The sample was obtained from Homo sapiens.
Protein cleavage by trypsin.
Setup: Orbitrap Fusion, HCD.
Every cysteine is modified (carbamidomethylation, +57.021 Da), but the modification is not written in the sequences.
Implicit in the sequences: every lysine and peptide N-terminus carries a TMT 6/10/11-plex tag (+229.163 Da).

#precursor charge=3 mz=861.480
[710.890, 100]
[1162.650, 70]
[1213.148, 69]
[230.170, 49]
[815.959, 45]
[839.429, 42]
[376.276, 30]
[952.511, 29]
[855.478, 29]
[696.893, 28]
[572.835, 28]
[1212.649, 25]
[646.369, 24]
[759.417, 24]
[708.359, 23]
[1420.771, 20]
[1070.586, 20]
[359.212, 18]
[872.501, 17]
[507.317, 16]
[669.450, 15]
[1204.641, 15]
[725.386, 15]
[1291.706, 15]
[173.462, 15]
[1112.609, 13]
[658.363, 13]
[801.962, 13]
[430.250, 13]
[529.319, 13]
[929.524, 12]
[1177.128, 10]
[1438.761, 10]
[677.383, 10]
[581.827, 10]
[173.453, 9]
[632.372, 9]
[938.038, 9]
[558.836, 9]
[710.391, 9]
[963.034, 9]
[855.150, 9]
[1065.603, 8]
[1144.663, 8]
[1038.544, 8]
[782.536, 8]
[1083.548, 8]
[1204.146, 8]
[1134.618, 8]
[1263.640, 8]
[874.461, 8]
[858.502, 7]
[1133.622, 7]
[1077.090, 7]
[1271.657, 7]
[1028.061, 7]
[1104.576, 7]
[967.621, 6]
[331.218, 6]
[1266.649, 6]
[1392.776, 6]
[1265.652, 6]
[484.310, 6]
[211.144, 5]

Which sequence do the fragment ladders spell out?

The precursor is at m/z 861.480, its charge is 3+, and its neutral mass is 2581.418 Da.

y series | from C-terminus | start H2O + H+ (19.018):
y1 376.276: +357.258 = K(+229.16)
y2 507.317: +131.041 = M
y(n) 725.386: +218.069 = a gap (could be A + M(+15.99), or M + S, in either order)
y(n) 839.429: +114.043 = N
y(n) 952.511: +113.082 = L/I
y(n) 1065.603: +113.092 = L/I
y(n) 1162.650: +97.047 = P
y(n) 1438.761: +276.111 = a gap (could be E + F, in either order)
From the last y ion up to MH+: 1143.66 = a gap (residues unknown)

We read the b series from the N-terminus, starting from a proton (1.007):
b1 359.212: +358.205 = E with the terminal +229.16
b2 430.250: +71.038 = A
b3 529.319: +99.069 = V
b4 658.363: +129.044 = E
b6 1144.663: +486.300 = a gap (could be E + K(+229.16), in either order)
b8 1420.771: +276.108 = a gap (could be E + F, in either order)

Reading, N- to C-terminus: EAVE[gap 486.300][gap 276.108]PLLN[gap 218.069]MK (unresolved stretches are given as masses). Leu and Ile weigh the same, so both are written L.

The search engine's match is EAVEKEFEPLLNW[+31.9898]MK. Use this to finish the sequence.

- K[+229.1629]E: calculated 486.300, observed 486.300
- FE: calculated 276.111, observed 276.108
- W[+31.9898]: calculated 218.069, observed 218.069
Calculated mass 2581.407 Da; observed 2581.418 Da.

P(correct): 0.90
What each peak is:
mz,ion
710.890,b8(2+)
1162.650,y7
230.170,cleaved tag
815.959,b10(2+)
839.429,y4
376.276,y1
952.511,y5
855.478,precursor-H2O(3+)
572.835,b6(2+)
646.369,b7(2+)
759.417,b9(2+)
708.359,y3-NH3
1420.771,b8
359.212,b1
872.501,b11(2+)
507.317,y2
725.386,y3
1291.706,precursor(2+)
1112.609,y14(2+)
658.363,b4
430.250,b2
529.319,b3
929.524,b12(2+)
1438.761,y9
581.827,y7(2+)
963.034,y11(2+)
1065.603,y6
1144.663,b6
1077.090,y13(2+)
331.218,a1
1392.776,a8
211.144,int(PL)